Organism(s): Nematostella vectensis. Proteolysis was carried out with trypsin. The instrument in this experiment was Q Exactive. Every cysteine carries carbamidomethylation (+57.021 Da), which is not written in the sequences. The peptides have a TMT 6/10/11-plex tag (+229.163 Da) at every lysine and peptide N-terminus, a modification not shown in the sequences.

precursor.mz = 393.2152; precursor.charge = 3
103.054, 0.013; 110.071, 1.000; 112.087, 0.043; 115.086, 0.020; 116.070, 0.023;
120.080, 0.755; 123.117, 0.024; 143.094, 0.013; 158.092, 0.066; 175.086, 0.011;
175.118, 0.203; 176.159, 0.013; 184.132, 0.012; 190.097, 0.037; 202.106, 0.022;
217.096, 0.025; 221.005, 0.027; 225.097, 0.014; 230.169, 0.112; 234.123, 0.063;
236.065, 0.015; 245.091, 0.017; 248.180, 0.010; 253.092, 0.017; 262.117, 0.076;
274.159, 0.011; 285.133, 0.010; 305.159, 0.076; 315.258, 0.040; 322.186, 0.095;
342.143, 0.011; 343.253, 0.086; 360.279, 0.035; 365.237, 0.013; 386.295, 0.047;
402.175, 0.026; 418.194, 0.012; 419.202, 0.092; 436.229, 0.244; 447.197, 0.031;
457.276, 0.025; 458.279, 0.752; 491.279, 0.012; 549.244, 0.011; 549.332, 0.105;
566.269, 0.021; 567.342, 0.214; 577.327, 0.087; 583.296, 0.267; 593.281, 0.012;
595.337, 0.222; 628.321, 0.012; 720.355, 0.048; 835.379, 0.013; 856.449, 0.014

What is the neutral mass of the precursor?
M = (m/z − 1.00728) × 3 = 1176.624 Da.

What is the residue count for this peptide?
A total of 7 residues.

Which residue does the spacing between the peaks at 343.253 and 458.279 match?
The spacing of 115.026 matches aspartate (D), whose residue mass is 115.027.

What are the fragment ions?
ion	m/z
y(1) +R	175.12
y(2) +F	322.19
y(3) +N	436.23
y(4) +F	583.30
y(5) +H	720.36
y(6) +D	835.38
y(6)++	418.19
b(1) +L	343.25
b(2) +D	458.28
b(3) +H	595.34
b(5) +FN	856.45
y(1)-NH3	158.09
y(2)-NH3	305.16
y(3)-NH3	419.20
y(4)-NH3	566.27
b(3)-H2O	577.33
a(1)	315.26
a(3)	567.34
DH-CO internal	225.10
FN-CO internal	234.12
DH internal	253.09
FN internal	262.12
HF internal	285.13
Imm-H	110.07
Imm-R-NH3	112.09
Imm-F	120.08
intact tag	230.17

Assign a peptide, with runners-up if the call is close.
{"LDHFNFR": 0.99}

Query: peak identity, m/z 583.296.
Identity of m/z 583.296: y(4) - the last 4 residues (FNFR), charge 1+.